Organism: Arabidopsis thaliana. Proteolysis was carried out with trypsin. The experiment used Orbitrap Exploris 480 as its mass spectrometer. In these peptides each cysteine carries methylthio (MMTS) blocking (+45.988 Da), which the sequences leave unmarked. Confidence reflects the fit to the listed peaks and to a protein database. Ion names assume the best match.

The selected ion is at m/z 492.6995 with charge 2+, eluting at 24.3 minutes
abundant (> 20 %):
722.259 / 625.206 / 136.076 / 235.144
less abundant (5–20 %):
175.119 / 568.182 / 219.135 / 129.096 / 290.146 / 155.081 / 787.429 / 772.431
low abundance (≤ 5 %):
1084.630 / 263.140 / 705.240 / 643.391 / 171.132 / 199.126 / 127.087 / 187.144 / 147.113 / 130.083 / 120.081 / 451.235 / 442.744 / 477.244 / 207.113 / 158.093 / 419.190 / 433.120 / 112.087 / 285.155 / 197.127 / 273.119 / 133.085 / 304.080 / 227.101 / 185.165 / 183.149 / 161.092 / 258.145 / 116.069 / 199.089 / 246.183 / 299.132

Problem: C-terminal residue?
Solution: Arginine [R].

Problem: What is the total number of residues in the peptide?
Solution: Residues: 8.

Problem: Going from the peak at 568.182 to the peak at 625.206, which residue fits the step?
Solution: A difference of 57.024 is observed; it matches glycine (G), residue mass 57.021.

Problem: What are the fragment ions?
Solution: 175.12 y1, 290.15 y2, 419.19 y3, 568.18 y4, 625.21 y5, 722.26 y6, 263.14 b2, 158.09 y1-NH3, 273.12 y2-NH3, 705.24 y6-NH3, 235.14 a2, 127.09 internal PG-CO, 155.08 internal PG, 197.13 internal VP, 304.08 internal PGC, 433.12 internal PGCE, 112.09 immonium R-NH3, 136.08 immonium Y

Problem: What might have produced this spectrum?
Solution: YVPGCEDR
Estimated confidence: 99%